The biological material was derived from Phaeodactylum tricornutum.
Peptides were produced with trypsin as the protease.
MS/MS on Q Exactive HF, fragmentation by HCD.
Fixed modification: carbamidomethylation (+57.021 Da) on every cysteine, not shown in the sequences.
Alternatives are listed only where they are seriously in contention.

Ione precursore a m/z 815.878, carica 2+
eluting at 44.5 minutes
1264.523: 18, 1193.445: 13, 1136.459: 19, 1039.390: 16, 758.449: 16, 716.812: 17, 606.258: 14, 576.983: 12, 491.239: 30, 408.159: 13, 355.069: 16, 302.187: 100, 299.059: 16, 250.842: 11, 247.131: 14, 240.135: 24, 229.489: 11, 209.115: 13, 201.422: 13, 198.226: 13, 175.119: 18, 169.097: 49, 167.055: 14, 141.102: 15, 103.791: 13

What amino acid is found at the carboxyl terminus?
Residue: arginine (R).

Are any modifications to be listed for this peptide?
No modification to report.

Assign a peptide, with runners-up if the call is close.
VVPAAGPSCWDGVCR
Chance of being right: 0.99

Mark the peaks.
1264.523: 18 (y11), 1193.445: 13 (?), 1136.459: 19 (y9), 1039.390: 16 (y8), 758.449: 16 (?), 716.812: 17 (y13++), 606.258: 14 (y5), 576.983: 12 (?), 491.239: 30 (y4), 408.159: 13 (?), 355.069: 16 (?), 302.187: 100 (?), 299.059: 16 (?), 250.842: 11 (?), 247.131: 14 (?), 240.135: 24 (internal-PAA), 229.489: 11 (?), 209.115: 13 (?), 201.422: 13 (?), 198.226: 13 (?), 175.119: 18 (y1), 169.097: 49 (?), 167.055: 14 (?), 141.102: 15 (?), 103.791: 13 (?)

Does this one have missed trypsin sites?
No missed sites.

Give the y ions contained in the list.
y1, y4, y5, y8, y9, y11 and y13.